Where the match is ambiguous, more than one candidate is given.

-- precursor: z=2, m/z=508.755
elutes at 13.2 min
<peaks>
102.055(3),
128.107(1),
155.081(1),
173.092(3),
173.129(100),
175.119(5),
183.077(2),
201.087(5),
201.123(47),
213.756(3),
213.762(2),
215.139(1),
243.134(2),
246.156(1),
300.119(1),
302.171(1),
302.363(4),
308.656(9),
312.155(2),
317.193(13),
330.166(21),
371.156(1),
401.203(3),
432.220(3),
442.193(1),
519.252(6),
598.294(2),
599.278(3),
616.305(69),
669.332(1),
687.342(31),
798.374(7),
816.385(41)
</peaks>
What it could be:
1) SLEAPSDAAR (99%)
Modified residues: none; Explained intensity: 97%; Backbone bonds with an ion: 8 of 9; Organism: Legionella pneumophila; Precursor neutral mass: 1015.495 Da; Cleavage: one end was not made by the enzyme; Stretches of unproven order: S1-L2
Annotated peaks:
ion	m/z
y1	175.119
y2	246.156
y3	317.193
y4	432.220
y5	519.252
y6	616.305
y6(2+)	308.656
y7	687.342
y8	816.385
b2	201.123
b3	330.166
b4	401.203
y6-18	598.294
y6-17	599.278
y7-18	669.332
y8-18	798.374
b3-18	312.155
a2	173.129
a3	302.171
internal EA-28	173.092
internal EA-18	183.077
internal EA	201.087
internal LE-28	215.139
internal LE	243.134
internal PSD	300.119
internal APSD	371.156
internal PSDAA	442.193
imm E	102.055

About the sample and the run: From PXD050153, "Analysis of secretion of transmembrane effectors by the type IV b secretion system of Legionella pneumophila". The sample was sourced from Legionella pneumophila. Peptides were produced with trypsin as the protease. How were the spectra acquired? On Q Exactive, using HCD.